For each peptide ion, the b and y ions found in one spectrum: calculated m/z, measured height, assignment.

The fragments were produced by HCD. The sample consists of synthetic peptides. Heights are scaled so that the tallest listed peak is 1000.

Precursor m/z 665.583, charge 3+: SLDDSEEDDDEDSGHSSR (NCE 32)
(175.12;150) (y1)
(201.12;1000) (b2)
(243.62;30) (y4²⁺)
(262.15;240) (y2)
(272.14;30) (y5²⁺)
(315.65;90) (y6²⁺)
(316.15;340) (b3)
(349.18;680) (y3)
(373.16;60) (y7²⁺)
(431.18;110) (b4)
(437.69;100) (y8²⁺)
(486.24;280) (y4)
(495.20;150) (y9²⁺)
(518.21;40) (b5)
(543.26;370) (y5)
(552.71;200) (y10²⁺)
(610.23;360) (y11²⁺)
(630.30;750) (y6)
(674.75;540) (y12²⁺)
(739.27;290) (y13²⁺)
(745.32;540) (y7)
(782.79;640) (y14²⁺)
(840.30;340) (y15²⁺)
(874.36;410) (y8)
(897.81;960) (y16²⁺)
(954.35;20) (y17²⁺)
(989.39;350) (y9)
(1104.42;360) (y10)
(1219.45;520) (y11)
(1348.49;310) (y12)
(1477.53;60) (y13)
(1564.56;30) (y14)

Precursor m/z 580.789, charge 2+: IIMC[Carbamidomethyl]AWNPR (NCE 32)
(175.12;80) (y1)
(227.18;460) (b2)
(272.17;210) (y2)
(358.22;30) (b3)
(386.21;120) (y3)
(402.18;50) (y6²⁺)
(467.70;50) (y7²⁺)
(572.29;280) (y4)
(643.33;380) (y5)
(803.36;610) (y6)
(934.40;1000) (y7)
(1047.49;110) (y8)

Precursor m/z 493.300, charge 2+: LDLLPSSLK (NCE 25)
(229.12;330) (b2)
(266.16;20) (y5²⁺)
(342.20;440) (b3)
(347.23;10) (y3)
(379.24;10) (y7²⁺)
(434.26;20) (y4)
(455.29;60) (b4)
(531.31;1000) (y5)
(644.40;290) (y6)
(757.48;490) (y7)
(872.51;250) (y8)

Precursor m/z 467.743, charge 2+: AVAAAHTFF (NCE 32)
(166.09;560) (y1)
(171.11;1000) (b2)
(242.15;170) (b3)
(551.26;310) (y4)
(622.30;140) (y5)
(693.34;180) (y6)
(764.37;600) (y7)
(863.44;20) (y8)

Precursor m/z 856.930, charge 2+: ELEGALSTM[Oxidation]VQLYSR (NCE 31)
(175.12;130) (y1)
(243.13;340) (b2)
(262.15;270) (y2)
(372.18;80) (b3)
(425.21;350) (y3)
(429.20;80) (b4)
(500.24;230) (b5)
(538.30;290) (y4)
(666.36;340) (y5)
(765.43;290) (y6)
(912.46;230) (y7)
(1013.51;390) (y8)
(1100.54;1000) (y9)
(1213.62;510) (y10)
(1284.66;160) (y11)
(1341.68;260) (y12)
(1470.73;140) (y13)

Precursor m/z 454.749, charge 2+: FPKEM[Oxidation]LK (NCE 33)
(147.11;700) (y1)
(245.13;510) (b2)
(260.20;150) (y2)
(332.69;60) (y5²⁺)
(373.22;20) (b3)
(381.21;1000) (y6²⁺)
(407.23;460) (y3)
(536.27;560) (y4)
(649.30;20) (b5)
(664.37;300) (y5)
(761.42;710) (y6)
(762.39;40) (b6)

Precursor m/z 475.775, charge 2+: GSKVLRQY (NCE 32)
(145.06;40) (b2)
(182.08;60) (y1)
(273.16;70) (b3)
(310.14;20) (y2)
(321.21;20) (b6²⁺)
(372.22;150) (b4)
(385.24;30) (b7²⁺)
(403.75;140) (y6²⁺)
(447.26;50) (y7²⁺)
(466.24;150) (y3)
(485.31;30) (b5)
(579.32;810) (y4)
(641.41;40) (b6)
(678.39;1000) (y5)
(769.47;20) (b7)
(806.49;130) (y6)

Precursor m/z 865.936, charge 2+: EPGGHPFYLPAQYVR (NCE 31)
(175.12;50) (y1)
(437.25;20) (y3)
(478.20;140) (b5)
(565.31;10) (y4)
(627.34;20) (y10²⁺)
(636.35;10) (y5)
(695.87;20) (y11²⁺)
(733.40;240) (y6)
(752.89;30) (y13²⁺)
(801.41;100) (y14²⁺)
(846.48;100) (y7)
(885.39;10) (b8)
(998.47;20) (b9)
(1009.55;110) (y8)
(1156.61;90) (y9)
(1253.67;1000) (y10)
(1504.77;20) (y13)